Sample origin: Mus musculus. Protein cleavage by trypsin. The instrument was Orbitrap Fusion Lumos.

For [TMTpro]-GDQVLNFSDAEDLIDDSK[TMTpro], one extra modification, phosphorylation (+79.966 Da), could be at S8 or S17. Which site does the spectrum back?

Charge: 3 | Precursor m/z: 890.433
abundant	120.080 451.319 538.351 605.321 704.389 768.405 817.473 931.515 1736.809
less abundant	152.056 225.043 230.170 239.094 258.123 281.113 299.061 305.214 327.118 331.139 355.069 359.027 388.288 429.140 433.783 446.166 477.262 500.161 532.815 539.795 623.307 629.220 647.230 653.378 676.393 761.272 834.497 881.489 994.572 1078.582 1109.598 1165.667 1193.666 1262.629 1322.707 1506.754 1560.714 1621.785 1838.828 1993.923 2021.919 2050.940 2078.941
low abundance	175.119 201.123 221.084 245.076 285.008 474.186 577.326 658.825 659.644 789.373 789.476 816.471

The ions y2 at 538.351, y4 at 768.405 and y5 at 881.489 fit S8 and not S17. The modification sits at S8, so the peptide is [TMTpro]-GDQVLNFS[Phospho]DAEDLIDDSK[TMTpro].

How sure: 0.99
Fragment matches: 120.080 = immonium F, 245.076 = internal ED, 305.214 = tag ion, 451.319 = y1, 477.262 = b2, 538.351 = y2, 577.326 = a3, 605.321 = b3, 653.378 = y3, 676.393 = a4, 704.389 = b4, 768.405 = y4, 789.476 = a5, 817.473 = b5, 881.489 = y5, 931.515 = b6, 994.572 = y6, 1078.582 = b7, 1109.598 = y7, 1262.629 = b9-H3PO4